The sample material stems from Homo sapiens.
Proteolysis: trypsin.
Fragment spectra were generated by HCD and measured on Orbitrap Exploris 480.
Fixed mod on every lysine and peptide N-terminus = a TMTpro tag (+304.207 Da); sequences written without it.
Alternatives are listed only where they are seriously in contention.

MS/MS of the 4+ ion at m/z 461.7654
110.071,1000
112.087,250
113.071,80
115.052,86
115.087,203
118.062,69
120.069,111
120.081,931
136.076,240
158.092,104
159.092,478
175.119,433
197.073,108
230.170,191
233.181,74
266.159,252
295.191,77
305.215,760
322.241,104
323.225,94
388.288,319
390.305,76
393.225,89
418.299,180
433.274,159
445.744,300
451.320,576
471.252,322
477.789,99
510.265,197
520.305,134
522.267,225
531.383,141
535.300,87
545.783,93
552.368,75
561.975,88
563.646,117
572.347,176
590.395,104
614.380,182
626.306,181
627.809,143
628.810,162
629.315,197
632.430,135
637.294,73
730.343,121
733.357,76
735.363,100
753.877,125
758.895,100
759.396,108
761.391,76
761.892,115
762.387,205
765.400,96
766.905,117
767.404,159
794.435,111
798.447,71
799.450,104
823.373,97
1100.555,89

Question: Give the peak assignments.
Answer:
m/z 451.320: y1 +K
m/z 477.789: y5(2+)
m/z 535.300: y6(2+) +D
m/z 433.274: b1 +Q
m/z 295.191: b2(2+) +R
m/z 445.744: b4(2+) +WD
m/z 510.265: b5(2+) +E
m/z 545.783: b6(2+) +A
m/z 590.395: y2-NH3
m/z 572.347: b2-NH3
m/z 112.087: immonium R-NH3
m/z 120.081: immonium F
m/z 159.092: immonium W
m/z 305.215: intact tag

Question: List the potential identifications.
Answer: QRWDEAFRK [99%]

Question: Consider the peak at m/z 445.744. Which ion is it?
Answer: m/z 445.744 = b4(2+); the first 4 residues (QRWD), charge 2+.

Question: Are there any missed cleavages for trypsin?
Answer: The peptide has 2, after R2 and R8.

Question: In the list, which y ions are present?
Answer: y1, y5 and y6.